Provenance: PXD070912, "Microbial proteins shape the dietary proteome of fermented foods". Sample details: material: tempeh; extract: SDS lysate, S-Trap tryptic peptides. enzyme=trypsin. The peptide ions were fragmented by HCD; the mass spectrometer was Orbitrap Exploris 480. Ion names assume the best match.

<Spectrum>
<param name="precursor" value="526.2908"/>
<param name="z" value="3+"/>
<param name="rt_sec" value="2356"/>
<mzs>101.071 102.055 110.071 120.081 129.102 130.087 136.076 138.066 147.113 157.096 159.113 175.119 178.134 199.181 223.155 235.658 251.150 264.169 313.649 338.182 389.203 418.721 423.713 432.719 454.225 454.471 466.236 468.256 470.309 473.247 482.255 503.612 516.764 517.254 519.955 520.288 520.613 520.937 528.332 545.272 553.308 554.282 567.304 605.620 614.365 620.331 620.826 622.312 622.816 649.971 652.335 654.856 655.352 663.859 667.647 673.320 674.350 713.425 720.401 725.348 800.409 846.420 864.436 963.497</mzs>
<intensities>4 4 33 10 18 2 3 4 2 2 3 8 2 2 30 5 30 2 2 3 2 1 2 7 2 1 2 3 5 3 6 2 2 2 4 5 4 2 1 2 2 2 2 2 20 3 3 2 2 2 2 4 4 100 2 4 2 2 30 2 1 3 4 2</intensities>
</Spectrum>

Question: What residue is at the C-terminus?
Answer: It is arginine (R).

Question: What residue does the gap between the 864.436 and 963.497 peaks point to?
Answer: The match is valine (V): gap 99.061, residue mass 99.068.

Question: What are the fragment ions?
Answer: 175.119 (y1); 470.309 (y4); 235.658 (y4^2+); 264.169 (y5^2+); 614.365 (y6); 713.425 (y7); 663.859 (y13^2+); 720.401 (y14^2+); 251.150 (b2); 389.203 (b7^2+); 864.436 (b8); 432.719 (b8^2+); 963.497 (b9); 482.255 (b9^2+); 554.282 (b11^2+); 652.335 (b13^2+); 654.856 (y13-H2O^2+); 655.352 (y13-NH3^2+); 846.420 (b8-H2O); 423.713 (b8-H2O^2+); 473.247 (b9-H2O^2+); 516.764 (b10-H2O^2+); 517.254 (b10-NH3^2+); 545.272 (b11-H2O^2+); 223.155 (a2); 520.288 (parent-H2O^3+); 520.613 (parent-NH3^3+); 102.055 (immonium E); 110.071 (immonium H)

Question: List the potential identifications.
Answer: HLPRGESSVSGPVVR
ID confidence: high
Not ruled out: nothing close

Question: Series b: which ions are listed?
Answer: b2, b7, b8, b9, b11 and b13.